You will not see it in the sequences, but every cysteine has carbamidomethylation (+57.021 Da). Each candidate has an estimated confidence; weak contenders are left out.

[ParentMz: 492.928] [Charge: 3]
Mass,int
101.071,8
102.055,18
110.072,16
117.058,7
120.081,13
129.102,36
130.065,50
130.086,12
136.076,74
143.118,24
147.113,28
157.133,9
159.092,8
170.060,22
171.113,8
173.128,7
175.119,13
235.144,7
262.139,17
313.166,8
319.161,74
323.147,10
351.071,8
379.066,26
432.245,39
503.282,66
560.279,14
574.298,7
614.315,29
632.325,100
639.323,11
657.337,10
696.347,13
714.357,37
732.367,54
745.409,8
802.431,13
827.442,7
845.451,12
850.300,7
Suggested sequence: KW(+15.99)VSGTGIEAIGDK, 75% or another sequence or form, 25%
Peak annotations:
y1+ 147.113
y2+ 262.139
y3+ 319.161
y4+ 432.245
y5+ 503.282
y6+ 632.325
y7+ 745.409
y8+ 802.431
b5+ 574.298
b7+ 732.367
b8+ 845.451
y1-H2O+ 129.102
y1-NH3+ 130.086
y6-H2O+ 614.315
b2-H2O+ 313.166
b6-H2O+ 657.337
b7-H2O+ 714.357
b8-H2O+ 827.442
internal GI-CO 143.118
internal GI 171.113
Imm-E 102.055
Imm-W 159.092

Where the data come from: The sample was obtained from Nicotiana benthamiana. Sample conditions: material: leaf; extract: streptavidin-enriched biotinylated proteins; treatment: biotin labelling; method: Q Exactive HF, top7; pooled peak list. Protease for the digest: trypsin. The software merged each recognised isotope cluster into one peak at charge 1.